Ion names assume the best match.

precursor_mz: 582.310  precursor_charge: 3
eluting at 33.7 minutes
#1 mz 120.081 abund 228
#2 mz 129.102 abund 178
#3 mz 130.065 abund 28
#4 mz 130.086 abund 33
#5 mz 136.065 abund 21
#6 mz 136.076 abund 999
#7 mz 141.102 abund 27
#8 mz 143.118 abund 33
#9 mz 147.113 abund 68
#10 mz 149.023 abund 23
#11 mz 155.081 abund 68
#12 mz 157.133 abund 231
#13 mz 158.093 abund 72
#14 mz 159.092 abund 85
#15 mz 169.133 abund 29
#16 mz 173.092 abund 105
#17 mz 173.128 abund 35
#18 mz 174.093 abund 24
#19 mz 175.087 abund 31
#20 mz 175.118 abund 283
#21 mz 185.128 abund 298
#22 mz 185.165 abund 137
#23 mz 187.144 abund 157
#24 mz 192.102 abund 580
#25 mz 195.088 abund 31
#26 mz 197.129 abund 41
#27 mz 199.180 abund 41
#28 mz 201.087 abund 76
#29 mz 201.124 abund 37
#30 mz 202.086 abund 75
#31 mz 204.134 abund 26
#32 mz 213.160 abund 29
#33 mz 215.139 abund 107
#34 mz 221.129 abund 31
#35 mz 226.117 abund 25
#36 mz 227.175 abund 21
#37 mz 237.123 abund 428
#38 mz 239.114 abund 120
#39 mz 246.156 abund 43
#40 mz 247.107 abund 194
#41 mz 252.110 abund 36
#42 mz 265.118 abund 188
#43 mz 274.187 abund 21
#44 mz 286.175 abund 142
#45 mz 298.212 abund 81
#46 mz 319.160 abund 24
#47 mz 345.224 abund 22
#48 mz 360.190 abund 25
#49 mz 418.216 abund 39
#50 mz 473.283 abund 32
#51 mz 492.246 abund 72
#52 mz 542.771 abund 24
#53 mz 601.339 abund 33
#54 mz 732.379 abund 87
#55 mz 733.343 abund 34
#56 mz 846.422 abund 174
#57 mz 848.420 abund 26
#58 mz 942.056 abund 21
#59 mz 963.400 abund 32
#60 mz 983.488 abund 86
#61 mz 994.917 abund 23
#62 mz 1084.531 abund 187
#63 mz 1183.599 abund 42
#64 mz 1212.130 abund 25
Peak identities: 175.118 -> y1, 274.187 -> y2, 345.224 -> y3, 473.283 -> y4, 601.339 -> y5, 732.379 -> y6, 846.422 -> y7, 983.488 -> y8, 492.246 -> y8++, 1084.531 -> y9, 542.771 -> y9++, 1183.599 -> y10, 265.118 -> b2, 158.093 -> y1-NH3, 247.107 -> b2-H2O, 360.190 -> b3-H2O, 237.123 -> a2, 157.133 -> internal IA-CO, 173.128 -> internal VT-CO, 185.128 -> internal IA, 185.165 -> internal IV-CO, 187.144 -> internal TI-CO, 197.129 -> internal TI-H2O, 201.124 -> internal VT, 213.160 -> internal IV, 215.139 -> internal TI, 239.114 -> internal TH, 252.110 -> internal HN, 286.175 -> internal TIA, 298.212 -> internal IAI, 136.076 -> immonium Y
Rank 1: YTIAIVTHNMQQAVR
ID confidence: 99%
Monoisotopic mass: 1743.9090 Da
Explained intensity: 67%
Backbone bonds with an ion: 11 of 14
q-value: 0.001
Observed mass: 1743.908 Da

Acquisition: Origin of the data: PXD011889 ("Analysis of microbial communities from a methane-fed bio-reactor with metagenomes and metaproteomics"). The sample: organism: bioreactor microbial community (Methylocystis, Pseudoxanthomonas, Meiothermus); treatment: methane with selenate as electron acceptor. Peptides were produced with trypsin as the protease. Measured on Q Exactive Plus (HCD).